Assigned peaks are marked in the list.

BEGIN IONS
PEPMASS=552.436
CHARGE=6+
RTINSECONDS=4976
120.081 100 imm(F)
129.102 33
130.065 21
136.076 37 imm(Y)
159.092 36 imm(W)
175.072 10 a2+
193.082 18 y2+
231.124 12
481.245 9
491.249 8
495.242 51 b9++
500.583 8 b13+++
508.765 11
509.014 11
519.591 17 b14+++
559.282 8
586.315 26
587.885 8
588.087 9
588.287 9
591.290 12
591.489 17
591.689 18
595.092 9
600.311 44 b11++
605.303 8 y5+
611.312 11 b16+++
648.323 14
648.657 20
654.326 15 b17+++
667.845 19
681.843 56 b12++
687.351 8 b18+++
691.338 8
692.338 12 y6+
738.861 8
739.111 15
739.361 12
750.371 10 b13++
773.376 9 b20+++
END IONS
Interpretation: DSNSRRATTPLYHGFKEVEENWSKHFSS, probability 90%
Molecular formula: C145H213N43O47
Matched intensity: 59%
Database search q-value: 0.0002
Measured neutral mass: 3308.572 Da
Residues whose order the peaks leave open: D1-T9, P10-L11, F15-K16, N21-W22, K24-F26

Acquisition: Digest: Asp-N. Fragment spectra were generated by HCD and measured on Orbitrap Exploris 480.